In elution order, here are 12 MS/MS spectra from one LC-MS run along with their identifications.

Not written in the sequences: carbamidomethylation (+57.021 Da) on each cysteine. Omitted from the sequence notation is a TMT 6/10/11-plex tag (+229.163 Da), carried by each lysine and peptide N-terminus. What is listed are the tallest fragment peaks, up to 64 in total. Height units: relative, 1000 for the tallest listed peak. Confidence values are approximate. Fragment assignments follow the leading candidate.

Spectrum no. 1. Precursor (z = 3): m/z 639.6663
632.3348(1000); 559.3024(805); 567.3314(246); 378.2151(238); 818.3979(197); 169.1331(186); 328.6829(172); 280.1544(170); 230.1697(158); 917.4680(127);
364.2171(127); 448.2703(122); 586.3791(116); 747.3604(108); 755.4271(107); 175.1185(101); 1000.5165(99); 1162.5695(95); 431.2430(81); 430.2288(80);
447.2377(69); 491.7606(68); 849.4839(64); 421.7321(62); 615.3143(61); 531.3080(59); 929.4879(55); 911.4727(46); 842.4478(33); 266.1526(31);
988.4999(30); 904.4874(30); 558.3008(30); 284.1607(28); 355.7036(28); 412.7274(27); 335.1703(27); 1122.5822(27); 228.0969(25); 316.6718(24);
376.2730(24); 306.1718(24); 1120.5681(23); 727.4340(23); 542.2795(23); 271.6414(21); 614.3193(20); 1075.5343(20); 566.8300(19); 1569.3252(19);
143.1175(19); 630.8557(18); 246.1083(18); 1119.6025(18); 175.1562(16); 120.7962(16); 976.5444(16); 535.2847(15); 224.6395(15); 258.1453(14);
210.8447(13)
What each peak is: y1 at 175.1185 | int(SSA-H2O) at 228.0969 | whole tag at 230.1697 | int(SSA) at 246.1083 | int(SAV) at 258.1453 | int(PVS) at 284.1607 | y6++ at 316.6718 | b2 at 431.2430 | a3 at 531.3080 | y5 at 535.2847 | b3-NH3 at 542.2795 | b3 at 559.3024 | y6-H2O at 614.3193 | y6-NH3 at 615.3143 | y6 at 632.3348 | y7 at 747.3604 | b5 at 755.4271 | y8 at 818.3979 | b6 at 842.4478 | b7-H2O at 911.4727 | y9 at 917.4680 | b7 at 929.4879 | y10 at 988.4999 | b8 at 1000.5165 | y11 at 1075.5343 | y12 at 1162.5695
Proposed peptide: SNQPVSSAVADPSATTR
Conf.: 0.99
PTMs: only the fixed ones
Molecular formula: C76[13C]4H134N23[15N]O30
Calculated mass: 1915.9802 Da
Cleavages seen: 11 of 16

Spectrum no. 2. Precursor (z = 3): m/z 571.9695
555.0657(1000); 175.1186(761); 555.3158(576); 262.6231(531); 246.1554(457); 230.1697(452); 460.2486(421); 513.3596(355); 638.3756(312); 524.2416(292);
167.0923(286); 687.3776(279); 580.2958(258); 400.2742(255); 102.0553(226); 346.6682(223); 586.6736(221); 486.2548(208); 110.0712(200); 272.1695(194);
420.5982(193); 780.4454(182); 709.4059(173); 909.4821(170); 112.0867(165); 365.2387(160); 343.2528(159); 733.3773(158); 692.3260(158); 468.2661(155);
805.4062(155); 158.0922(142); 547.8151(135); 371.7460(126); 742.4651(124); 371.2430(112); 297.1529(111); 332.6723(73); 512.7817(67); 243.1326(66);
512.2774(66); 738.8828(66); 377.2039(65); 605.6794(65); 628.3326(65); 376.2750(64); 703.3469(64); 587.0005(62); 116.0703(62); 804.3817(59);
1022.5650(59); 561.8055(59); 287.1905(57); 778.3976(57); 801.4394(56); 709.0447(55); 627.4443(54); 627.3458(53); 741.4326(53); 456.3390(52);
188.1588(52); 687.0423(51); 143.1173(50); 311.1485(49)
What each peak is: immonium E at 102.0553 | immonium H at 110.0712 | immonium R-NH3 at 112.0867 | y1-NH3 at 158.0922 | y1 at 175.1186 | whole tag at 230.1697 | b1 at 377.2039 | y4 at 468.2661 | b2 at 524.2416 | b4-CH4SO at 628.3326 | y6 at 638.3756 | b4 at 692.3260 | y7 at 709.4059 | y8 at 780.4454 | b5 at 805.4062 | y9 at 909.4821 | y10 at 1022.5650
Proposed peptide: M[Oxidation]M[Oxidation]PALEAAGLGHVR
Conf.: 0.99
PTMs: oxidation on M1 and oxidation on M2
Molecular formula: C70[13C]4H125N20[15N]O21S2
Calculated mass: 1712.8905 Da
Cleavages seen: 9 of 13
From protein: DNA polymerase I (polA, A0A3T1CE83)

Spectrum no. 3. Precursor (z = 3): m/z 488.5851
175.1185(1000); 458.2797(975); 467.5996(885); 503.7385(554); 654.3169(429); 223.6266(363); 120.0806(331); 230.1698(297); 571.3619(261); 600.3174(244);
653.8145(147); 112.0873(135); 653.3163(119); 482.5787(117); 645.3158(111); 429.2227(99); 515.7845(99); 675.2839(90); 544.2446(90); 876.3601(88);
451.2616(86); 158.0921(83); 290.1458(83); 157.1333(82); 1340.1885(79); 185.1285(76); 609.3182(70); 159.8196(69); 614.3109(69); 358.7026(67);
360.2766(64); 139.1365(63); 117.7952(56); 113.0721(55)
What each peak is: immonium R-NH3 at 112.0873 | y1-NH3 at 158.0921 | y1 at 175.1185 | y3++ at 223.6266 | whole tag at 230.1698 | y2 at 290.1458 | y3-NH3 at 429.2227 | b2 at 458.2797 | precursor-H2O+++ at 482.5787 | y8++ at 503.7385 | y4-NH3 at 544.2446 | b3 at 571.3619 | b9++ at 645.3158 | y5-NH3 at 675.2839 | y7-NH3 at 876.3601
Proposed peptide: LDLSNMDRDR
Conf.: 0.98
PTMs: only the fixed ones
Molecular formula: C56[13C]4H103N18[15N]O21S
Calculated mass: 1462.7401 Da
Cleavages seen: 5 of 9

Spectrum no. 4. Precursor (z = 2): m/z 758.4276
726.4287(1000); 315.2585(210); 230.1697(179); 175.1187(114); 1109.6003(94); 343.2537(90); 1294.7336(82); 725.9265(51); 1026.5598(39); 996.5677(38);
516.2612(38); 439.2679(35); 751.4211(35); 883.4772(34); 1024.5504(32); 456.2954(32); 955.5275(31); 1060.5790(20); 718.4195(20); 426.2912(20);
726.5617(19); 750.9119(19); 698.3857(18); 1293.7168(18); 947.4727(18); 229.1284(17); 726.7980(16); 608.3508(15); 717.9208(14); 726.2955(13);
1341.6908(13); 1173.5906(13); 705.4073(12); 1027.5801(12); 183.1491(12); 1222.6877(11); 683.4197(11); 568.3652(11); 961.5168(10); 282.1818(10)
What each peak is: y1 at 175.1187 | y2-NH3 at 229.1284 | whole tag at 230.1697 | int(PLA) at 282.1818 | a1 at 315.2585 | b1 at 343.2537 | b2-CH4SO at 426.2912 | y4-NH3 at 439.2679 | y4 at 456.2954 | b4-CH4SO at 568.3652 | y6 at 683.4197 | precursor-CH4SO++ at 726.4287 | b7-CH4SO at 883.4772 | b7 at 947.4727 | y9 at 955.5275 | b8-CH4SO at 996.5677 | y10 at 1026.5598 | b8 at 1060.5790 | y11-CH4SO at 1109.6003 | y11 at 1173.5906
Proposed peptide: IM[Oxidation]AANSNLPLAR
Conf.: 0.99
PTMs: oxidation on M2
Molecular formula: C62[13C]4H115N18[15N]O19S
Calculated mass: 1514.8442 Da
Cleavages seen: 7 of 11
From protein: Ribose-phosphate pyrophosphokinase (prs, A0A222ERM1)

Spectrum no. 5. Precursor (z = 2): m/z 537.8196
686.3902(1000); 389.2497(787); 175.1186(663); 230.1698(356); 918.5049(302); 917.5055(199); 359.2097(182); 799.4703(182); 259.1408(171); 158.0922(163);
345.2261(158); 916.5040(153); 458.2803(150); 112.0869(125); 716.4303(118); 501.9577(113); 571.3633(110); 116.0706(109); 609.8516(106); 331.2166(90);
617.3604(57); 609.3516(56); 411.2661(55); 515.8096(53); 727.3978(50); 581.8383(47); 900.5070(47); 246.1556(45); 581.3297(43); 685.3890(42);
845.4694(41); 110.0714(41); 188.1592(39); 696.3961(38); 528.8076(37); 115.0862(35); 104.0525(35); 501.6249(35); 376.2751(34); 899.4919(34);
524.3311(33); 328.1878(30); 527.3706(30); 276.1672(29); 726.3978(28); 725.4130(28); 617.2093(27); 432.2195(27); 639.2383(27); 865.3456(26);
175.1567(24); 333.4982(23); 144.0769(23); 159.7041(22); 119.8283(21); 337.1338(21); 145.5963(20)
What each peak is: immonium R-NH3 at 112.0869 | y1-NH3 at 158.0922 | y1 at 175.1186 | whole tag at 230.1698 | y2-NH3 at 259.1408 | y2 at 276.1672 | int(VLD) at 328.1878 | a1 at 331.2166 | b1 at 359.2097 | y3 at 389.2497 | b2 at 458.2803 | b3 at 571.3633 | y5 at 617.3604 | b4 at 686.3902 | y6 at 716.4303 | b5 at 799.4703
Proposed peptide: EVLDLTR
Conf.: 0.99
PTMs: only the fixed ones
Molecular formula: C44[13C]4H84N11[15N]O15
Calculated mass: 1073.6284 Da
Cleavages seen: 6 of 6
From protein: Small ribosomal subunit protein uS2 (rpsB, A0A222EYU4)

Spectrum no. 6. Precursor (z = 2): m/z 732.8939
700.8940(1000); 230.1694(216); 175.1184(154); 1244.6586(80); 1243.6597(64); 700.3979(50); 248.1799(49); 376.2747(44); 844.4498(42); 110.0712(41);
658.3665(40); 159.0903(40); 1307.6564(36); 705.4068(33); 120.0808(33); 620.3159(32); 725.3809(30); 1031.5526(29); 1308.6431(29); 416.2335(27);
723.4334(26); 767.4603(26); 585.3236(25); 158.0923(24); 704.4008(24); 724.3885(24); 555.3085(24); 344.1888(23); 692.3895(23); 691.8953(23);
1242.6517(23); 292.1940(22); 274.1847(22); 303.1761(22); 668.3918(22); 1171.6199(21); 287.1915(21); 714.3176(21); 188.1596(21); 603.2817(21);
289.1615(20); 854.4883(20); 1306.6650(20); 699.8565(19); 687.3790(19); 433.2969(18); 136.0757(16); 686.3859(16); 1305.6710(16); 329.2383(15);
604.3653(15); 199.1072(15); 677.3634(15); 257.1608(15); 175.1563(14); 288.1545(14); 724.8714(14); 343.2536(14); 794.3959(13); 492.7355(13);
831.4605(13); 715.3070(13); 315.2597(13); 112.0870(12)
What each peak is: immonium R-NH3 at 112.0870 | y1-NH3 at 158.0923 | immonium W at 159.0903 | y1 at 175.1184 | whole tag at 230.1694 | y2-NH3 at 257.1608 | y2 at 274.1847 | b1 at 287.1915 | y3-NH3 at 344.1888 | b4-CH4SO at 555.3085 | b5-CH4SO at 668.3918 | precursor-CH4SO++ at 700.8940 | precursor-NH3++ at 724.3885 | b6-CH4SO at 767.4603 | b6 at 831.4605 | b7-CH4SO at 854.4883 | y9 at 1031.5526
Proposed peptide: GM[Oxidation]GQIVSWSVR
Conf.: 0.90
PTMs: oxidation on M2
Molecular formula: C61[13C]4H106N17[15N]O18S
Calculated mass: 1463.7758 Da
Cleavages seen: 5 of 10
From protein: Ribonucleoside-diphosphate reductase subunit beta (D0Y83_04475, A0A222EZ28)

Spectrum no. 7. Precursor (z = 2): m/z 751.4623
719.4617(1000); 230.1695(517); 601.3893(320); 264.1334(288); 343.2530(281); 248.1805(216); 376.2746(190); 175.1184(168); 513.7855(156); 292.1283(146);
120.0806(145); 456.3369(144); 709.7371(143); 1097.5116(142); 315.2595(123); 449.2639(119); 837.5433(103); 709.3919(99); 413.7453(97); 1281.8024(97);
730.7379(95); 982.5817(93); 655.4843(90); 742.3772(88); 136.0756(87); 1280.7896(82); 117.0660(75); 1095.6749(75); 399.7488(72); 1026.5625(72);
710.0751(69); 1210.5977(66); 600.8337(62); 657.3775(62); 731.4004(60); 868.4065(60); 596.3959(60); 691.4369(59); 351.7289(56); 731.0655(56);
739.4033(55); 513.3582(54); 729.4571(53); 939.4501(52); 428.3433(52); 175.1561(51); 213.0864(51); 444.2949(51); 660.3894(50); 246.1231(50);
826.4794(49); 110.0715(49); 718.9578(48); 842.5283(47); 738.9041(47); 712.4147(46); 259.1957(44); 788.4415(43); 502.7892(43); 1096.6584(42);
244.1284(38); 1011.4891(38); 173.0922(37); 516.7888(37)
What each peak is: whole tag at 230.1695 | a1 at 315.2595 | b1 at 343.2530 | y1 at 376.2746 | a2 at 428.3433 | b2 at 456.3369 | b3 at 513.3582 | b4-CH4SO at 596.3959 | y3 at 601.3893 | b4 at 660.3894 | y4-NH3 at 712.4147 | precursor-CH4SO++ at 719.4617 | y5 at 842.5283 | y7-CH4SO at 982.5817 | y8-CH4SO at 1095.6749
Proposed peptide: LIGM[Oxidation]IQPQK
Conf.: 0.99
PTMs: oxidation on M4
Molecular formula: C62[13C]8H122N14[15N]2O17S
Calculated mass: 1500.9104 Da
Cleavages seen: 6 of 8

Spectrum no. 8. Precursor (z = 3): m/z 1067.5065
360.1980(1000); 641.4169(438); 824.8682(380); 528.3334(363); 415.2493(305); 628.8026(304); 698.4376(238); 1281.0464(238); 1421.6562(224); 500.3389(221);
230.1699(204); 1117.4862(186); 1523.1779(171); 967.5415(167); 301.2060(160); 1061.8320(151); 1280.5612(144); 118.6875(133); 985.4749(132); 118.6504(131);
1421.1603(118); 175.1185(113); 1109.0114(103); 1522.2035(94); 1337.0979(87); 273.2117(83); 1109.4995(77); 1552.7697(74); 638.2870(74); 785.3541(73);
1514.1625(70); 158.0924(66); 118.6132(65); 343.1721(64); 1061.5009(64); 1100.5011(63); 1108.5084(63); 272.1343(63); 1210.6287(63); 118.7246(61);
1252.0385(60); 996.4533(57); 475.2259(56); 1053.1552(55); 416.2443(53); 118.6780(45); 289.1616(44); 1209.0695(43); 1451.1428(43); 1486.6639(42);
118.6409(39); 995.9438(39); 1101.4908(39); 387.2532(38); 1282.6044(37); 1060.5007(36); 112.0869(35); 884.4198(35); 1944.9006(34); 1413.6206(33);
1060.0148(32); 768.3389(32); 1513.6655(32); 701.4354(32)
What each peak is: immonium R-NH3 at 112.0869 | y1-NH3 at 158.0924 | y1 at 175.1185 | whole tag at 230.1699 | y3-NH3 at 272.1343 | a1 at 273.2117 | y3 at 289.1616 | b1 at 301.2060 | y4-NH3 at 343.1721 | y4 at 360.1980 | a2 at 387.2532 | b2 at 415.2493 | y5 at 475.2259 | a3 at 500.3389 | b3 at 528.3334 | y11++ at 628.8026 | y6 at 638.2870 | b4 at 641.4169 | b5 at 698.4376 | y7 at 785.3541 | y14++ at 824.8682 | y8 at 884.4198 | b8 at 967.5415 | y9 at 985.4749 | y17++ at 995.9438 | y17++ 13C at 996.4533 | precursor-H2O+++ at 1061.5009 | precursor-NH3+++ at 1061.8320 | y10 at 1100.5011 | y19++ at 1117.4862 | b10 at 1210.6287 | y22++ at 1252.0385 | y23++ at 1280.5612 | y24++ at 1337.0979 | b23++ at 1421.1603 | b23++ 13C at 1421.6562 | b13 at 1552.7697 | b16 at 1944.9006
Proposed peptide: ANILGPGDNELNDNYDRDTVFYDAGGR
Conf.: 0.99
PTMs: only the fixed ones
Molecular formula: C134[13C]4H207N38[15N]O49
Calculated mass: 3199.5009 Da
Cleavages seen: 18 of 26

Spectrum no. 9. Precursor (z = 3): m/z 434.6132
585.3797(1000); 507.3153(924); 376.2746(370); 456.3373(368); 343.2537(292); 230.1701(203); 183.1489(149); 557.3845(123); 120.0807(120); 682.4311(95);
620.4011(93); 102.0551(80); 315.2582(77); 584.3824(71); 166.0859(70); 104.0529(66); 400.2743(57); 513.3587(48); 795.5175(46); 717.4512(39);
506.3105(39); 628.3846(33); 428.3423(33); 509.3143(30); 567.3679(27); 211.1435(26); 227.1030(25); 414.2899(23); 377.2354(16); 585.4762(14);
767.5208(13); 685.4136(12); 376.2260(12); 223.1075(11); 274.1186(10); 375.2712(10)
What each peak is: immonium E at 102.0551 | immonium M at 104.0529 | int(PI-CO) at 183.1489 | int(PI) at 211.1435 | int(EP) at 227.1030 | whole tag at 230.1701 | a1 at 315.2582 | b1 at 343.2537 | y1 at 376.2746 | a2 at 428.3423 | b2 at 456.3373 | y2 at 507.3153 | a3 at 557.3845 | b3-H2O at 567.3679 | b3 at 585.3797 | y3 at 620.4011 | b4 at 682.4311 | y4 at 717.4512 | a5 at 767.5208 | b5 at 795.5175
Proposed peptide: LLEPIMK
Conf.: 0.99
PTMs: only the fixed ones
Molecular formula: C55[13C]8H110N10[15N]2O14S
Calculated mass: 1300.8194 Da
Cleavages seen: 6 of 6
From protein: Elongation factor G (fusA, A0A3T1CK08)

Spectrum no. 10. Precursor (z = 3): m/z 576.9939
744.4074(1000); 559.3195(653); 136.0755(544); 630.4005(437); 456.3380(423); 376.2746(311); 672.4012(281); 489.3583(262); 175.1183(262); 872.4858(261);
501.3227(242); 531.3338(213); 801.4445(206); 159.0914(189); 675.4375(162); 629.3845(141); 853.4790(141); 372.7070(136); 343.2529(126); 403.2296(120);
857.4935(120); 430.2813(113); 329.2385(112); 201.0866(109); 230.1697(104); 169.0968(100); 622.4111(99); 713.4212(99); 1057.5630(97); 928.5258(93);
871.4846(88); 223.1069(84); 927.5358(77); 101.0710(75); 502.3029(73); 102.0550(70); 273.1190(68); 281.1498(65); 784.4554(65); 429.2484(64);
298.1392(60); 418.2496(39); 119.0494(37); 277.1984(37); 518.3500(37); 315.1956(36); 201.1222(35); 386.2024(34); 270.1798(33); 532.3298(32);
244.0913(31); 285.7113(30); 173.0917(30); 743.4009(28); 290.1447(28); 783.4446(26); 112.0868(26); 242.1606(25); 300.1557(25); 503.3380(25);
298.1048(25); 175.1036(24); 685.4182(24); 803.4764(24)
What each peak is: immonium Q at 101.0710 | immonium E at 102.0550 | immonium R-NH3 at 112.0868 | int(TA) at 173.0917 | y1 at 175.1183 | int(AE) at 201.0866 | whole tag at 230.1697 | int(QD) at 244.0913 | int(LGV) at 270.1798 | y2-NH3 at 273.1190 | y2 at 290.1447 | int(DLA) at 300.1557 | b1 at 329.2385 | y3-NH3 at 386.2024 | y3 at 403.2296 | b2 at 430.2813 | b3 at 501.3227 | y4 at 502.3029 | y5 at 559.3195 | b4 at 629.3845 | y6 at 672.4012 | b5 at 744.4074 | y7-H2O at 783.4446 | y7 at 801.4445 | b6 at 857.4935 | y8 at 872.4858 | b7 at 928.5258 | b8 at 1057.5630
Proposed peptide: VTAQDLAELGVIDR
Conf.: 0.99
PTMs: only the fixed ones
Molecular formula: C72[13C]4H130N19[15N]O25
Calculated mass: 1727.9621 Da
Cleavages seen: 13 of 13
From protein: Acetyl-coenzyme A carboxylase carboxyl transferase subunit alpha (accA, A0A5P6NBT6)

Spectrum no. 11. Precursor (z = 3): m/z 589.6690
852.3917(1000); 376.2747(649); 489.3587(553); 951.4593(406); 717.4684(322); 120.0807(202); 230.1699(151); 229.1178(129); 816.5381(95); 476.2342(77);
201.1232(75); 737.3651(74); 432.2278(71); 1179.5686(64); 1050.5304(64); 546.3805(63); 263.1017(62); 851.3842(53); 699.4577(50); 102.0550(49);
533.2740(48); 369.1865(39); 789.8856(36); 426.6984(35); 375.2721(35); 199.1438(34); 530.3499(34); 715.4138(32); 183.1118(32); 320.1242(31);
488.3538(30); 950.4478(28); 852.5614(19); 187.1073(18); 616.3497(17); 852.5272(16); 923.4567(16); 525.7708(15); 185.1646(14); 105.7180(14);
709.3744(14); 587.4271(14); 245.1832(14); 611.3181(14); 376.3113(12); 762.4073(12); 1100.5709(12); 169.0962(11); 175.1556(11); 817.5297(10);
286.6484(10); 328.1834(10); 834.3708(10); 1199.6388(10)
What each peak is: immonium E at 102.0550 | immonium F at 120.0807 | int(VV) at 199.1438 | int(VE-CO) at 201.1232 | int(VE) at 229.1178 | whole tag at 230.1699 | y2++ at 245.1832 | int(FD) at 263.1017 | int(GFD) at 320.1242 | int(VVE) at 328.1834 | y1 at 376.2747 | b2 at 432.2278 | y2 at 489.3587 | b3 at 533.2740 | y4-H2O at 699.4577 | a5 at 709.3744 | y4 at 717.4684 | b5 at 737.3651 | y5 at 816.5381 | b6 at 852.3917 | b7 at 951.4593 | b8 at 1050.5304 | b9 at 1179.5686
Proposed peptide: SDTGFDVVEVLK
Conf.: 0.99
PTMs: only the fixed ones
Molecular formula: C74[13C]8H133N15[15N]2O25
Calculated mass: 1765.9868 Da
Cleavages seen: 9 of 11
From protein: 3-hydroxyacyl-[acyl-carrier-protein] dehydratase FabZ (fabZ, A0A3T1CHS4)

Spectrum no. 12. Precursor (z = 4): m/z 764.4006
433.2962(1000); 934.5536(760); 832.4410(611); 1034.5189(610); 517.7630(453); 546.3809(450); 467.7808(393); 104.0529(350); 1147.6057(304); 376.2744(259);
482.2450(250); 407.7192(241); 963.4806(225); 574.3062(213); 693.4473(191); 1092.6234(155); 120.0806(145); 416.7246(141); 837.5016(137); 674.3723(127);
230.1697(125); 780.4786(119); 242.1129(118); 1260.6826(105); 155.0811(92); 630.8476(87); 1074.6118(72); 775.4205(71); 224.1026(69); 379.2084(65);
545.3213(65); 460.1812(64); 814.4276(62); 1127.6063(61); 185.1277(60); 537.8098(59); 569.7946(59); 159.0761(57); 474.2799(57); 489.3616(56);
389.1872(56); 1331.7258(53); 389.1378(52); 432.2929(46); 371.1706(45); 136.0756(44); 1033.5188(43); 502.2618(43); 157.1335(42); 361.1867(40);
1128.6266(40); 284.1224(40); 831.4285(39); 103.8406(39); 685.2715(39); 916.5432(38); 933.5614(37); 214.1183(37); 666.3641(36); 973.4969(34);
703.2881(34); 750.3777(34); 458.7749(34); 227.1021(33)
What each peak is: immonium M at 104.0529 | immonium F at 120.0806 | int(PG) at 155.0811 | int(LA-CO) at 157.1335 | int(TG) at 159.0761 | int(LA) at 185.1277 | int(GGV) at 214.1183 | int(PGS-H2O) at 224.1026 | whole tag at 230.1697 | int(PGS) at 242.1129 | y1 at 376.2744 | y2 at 433.2962 | y7-H2O++ at 458.7749 | y7++ at 467.7808 | int(PGSFL) at 502.2618 | y9-H2O++ at 537.8098 | y3 at 546.3809 | b4 at 674.3723 | y4 at 693.4473 | b5 at 775.4205 | y5 at 780.4786 | b6-H2O at 814.4276 | b6 at 832.4410 | y6 at 837.5016 | y7-H2O at 916.5432 | y7 at 934.5536 | b7 at 963.4806 | b8 at 1034.5189 | y9-H2O at 1074.6118 | y9 at 1092.6234 | b9 at 1147.6057 | b10 at 1260.6826 | b11 at 1331.7258
Proposed peptide: MLAETGMALLASDSEGGVGTPGSFLGK
Conf.: 0.99
PTMs: only the fixed ones
Molecular formula: C127[13C]8H222N30[15N]2O43S2
Calculated mass: 3053.5819 Da
Cleavages seen: 16 of 26
From protein: Saccharopine dehydrogenase (D0Y83_04560, A0A222EXX1)

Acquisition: The biological source of the sample is Qipengyuania flava. The sample: strain: 21-3; genome: CP032228; material: cells; genotype: wild type; medium: 2216E marine broth in artificial seawater. Proteolytic enzyme: trypsin. Recorded with HCD fragmentation (instrument: Q Exactive Plus).